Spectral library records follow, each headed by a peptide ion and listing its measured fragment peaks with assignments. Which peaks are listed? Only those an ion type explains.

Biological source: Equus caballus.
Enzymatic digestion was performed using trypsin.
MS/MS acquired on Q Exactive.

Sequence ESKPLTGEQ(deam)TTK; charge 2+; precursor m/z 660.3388
130.086 18 y1-NH3+
147.113 19 y1+
198.124 17 SK-H2O internal
216.134 51 SK internal
248.161 23 y2+
312.192 15 PLT internal
349.208 21 y3+
478.250 19 y4+
498.257 19 PLTGE internal
627.296 17 PLTGEQ(deam) internal
664.314 25 y6+
765.363 43 y7+
878.442 20 y8+
957.484 16 y9-H2O+
975.500 100 y9+
Match probability: 98%

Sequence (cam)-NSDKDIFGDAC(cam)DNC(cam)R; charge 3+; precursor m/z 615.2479
133.043 28 immonium C(cam)
144.077 17 a1+
158.092 20 y1-NH3+
172.072 12 b1+
175.119 71 y1+
244.093 20 GDA internal
259.104 13 b2+
318.123 14 y2-NH3+
320.125 26 FGD internal
335.149 25 y2+
357.213 10 KDI internal
432.165 11 y3-NH3+
449.192 100 y3+
564.220 99 y4+
599.242 12 b5-H2O+
600.226 28 b5-NH3+
617.254 45 b5+
707.229 12 y5-NH3+
713.311 18 b6-NH3+
724.250 84 y5+
730.337 24 b6+
795.287 52 y6+
910.315 14 y7+
949.327 9 y8-H2O+
967.336 47 y8+
1114.402 11 y9+
Match probability: 90%

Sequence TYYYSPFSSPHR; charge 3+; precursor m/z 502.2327
136.076 100 immonium Y
157.097 7 SP-CO internal
158.093 2 y1-NH3+
167.082 2 SP-H2O internal
175.119 23 y1+
185.092 6 SP internal
217.134 14 PF-CO internal
223.108 9 YS-CO internal
235.108 1 FS internal
235.119 5 PH internal
237.123 91 a2+
245.128 6 PF internal
251.103 5 YS internal
265.118 14 b2+
295.151 2 y2-NH3+
299.139 36 YY-CO internal
312.177 4 y2+
314.150 5 SPF-H2O internal
327.134 11 YY internal
332.161 3 SPF internal
392.204 6 y3-NH3+
396.156 2 YYS-H2O internal
409.231 16 y3+
414.167 3 YYS internal
414.212 3 y7++
428.183 2 b3+
496.262 12 y4+
566.271 2 y5-NH3+
583.295 35 y5+
730.364 19 y6+
810.396 2 y7-NH3+
827.417 23 y7+
914.449 16 y8+
1077.511 2 y9+
Match probability: 99%